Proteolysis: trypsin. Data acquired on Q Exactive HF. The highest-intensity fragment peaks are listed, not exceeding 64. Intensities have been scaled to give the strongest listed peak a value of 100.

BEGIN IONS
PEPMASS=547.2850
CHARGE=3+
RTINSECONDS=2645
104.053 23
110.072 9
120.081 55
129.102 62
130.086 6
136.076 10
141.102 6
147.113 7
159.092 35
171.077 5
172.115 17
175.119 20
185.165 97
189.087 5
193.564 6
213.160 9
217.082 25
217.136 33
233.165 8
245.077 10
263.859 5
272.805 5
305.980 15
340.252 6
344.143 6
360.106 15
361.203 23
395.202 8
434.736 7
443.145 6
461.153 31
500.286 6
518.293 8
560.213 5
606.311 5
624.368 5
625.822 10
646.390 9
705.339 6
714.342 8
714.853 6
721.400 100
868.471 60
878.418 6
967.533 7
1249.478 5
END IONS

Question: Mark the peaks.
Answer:
120.081	imm F
136.076	imm Y
175.119	y1
185.165	a2
189.087	int TD-CO
213.160	b2
217.082	int TD
245.077	int DE
344.143	int EDV
360.106	int DED
361.203	y6²⁺
395.202	y3
434.736	y7²⁺
461.153	int TDED
606.311	y10²⁺
705.339	y12-H2O²⁺
714.342	y12²⁺
721.400	y6
868.471	y7
967.533	y8

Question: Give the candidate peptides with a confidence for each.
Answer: {"LVTDEDVFPTKYGR": "99%"}

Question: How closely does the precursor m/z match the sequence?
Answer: Computed m/z 547.2824, giving +4.8 ppm error.

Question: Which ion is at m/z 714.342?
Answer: m/z 714.342 is y12²⁺: the last 12 residues (TDEDVFPTKYGR), charge 2+.

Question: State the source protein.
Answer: MOB kinase activator 2 (MOB2, Q70IA6), residues 121 to 134.

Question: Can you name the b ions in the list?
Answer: b2.